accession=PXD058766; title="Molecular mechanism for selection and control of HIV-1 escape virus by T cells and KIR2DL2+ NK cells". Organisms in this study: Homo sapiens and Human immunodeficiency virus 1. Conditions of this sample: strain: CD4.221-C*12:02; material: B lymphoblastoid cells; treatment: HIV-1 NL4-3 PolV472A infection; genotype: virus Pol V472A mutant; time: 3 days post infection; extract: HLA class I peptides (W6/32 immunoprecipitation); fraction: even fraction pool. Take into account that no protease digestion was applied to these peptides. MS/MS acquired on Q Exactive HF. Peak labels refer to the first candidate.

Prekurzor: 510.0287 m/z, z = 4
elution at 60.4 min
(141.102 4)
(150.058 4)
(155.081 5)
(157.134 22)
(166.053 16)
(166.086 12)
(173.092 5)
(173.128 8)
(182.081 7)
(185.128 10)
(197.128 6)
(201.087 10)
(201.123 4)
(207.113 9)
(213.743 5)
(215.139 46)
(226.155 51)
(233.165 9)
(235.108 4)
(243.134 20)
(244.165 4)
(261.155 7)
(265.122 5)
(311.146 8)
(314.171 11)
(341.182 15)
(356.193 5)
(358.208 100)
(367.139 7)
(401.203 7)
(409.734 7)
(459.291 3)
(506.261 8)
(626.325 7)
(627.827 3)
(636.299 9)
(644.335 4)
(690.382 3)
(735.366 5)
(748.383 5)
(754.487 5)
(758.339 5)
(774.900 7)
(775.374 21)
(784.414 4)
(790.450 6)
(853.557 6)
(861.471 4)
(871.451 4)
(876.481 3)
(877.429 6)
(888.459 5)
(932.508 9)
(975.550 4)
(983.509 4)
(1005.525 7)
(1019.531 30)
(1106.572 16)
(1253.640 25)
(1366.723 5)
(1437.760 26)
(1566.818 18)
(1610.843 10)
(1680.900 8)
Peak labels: 261.155: y2; 358.208: y3; 636.299: y5; 735.366: y6; 1610.843: y13; 243.134: b2; 314.171: b3; 932.508: b8; 341.182: y3-NH3; 215.139: a2; 506.261: int FTKE
Matches:
1. LEALFTKELEKVYDPKN [99%]
Chemical formula: C94H149N21O29; Mass error: +1.3 ppm; Intensity explained: 33%; Bond coverage: 8 of 16; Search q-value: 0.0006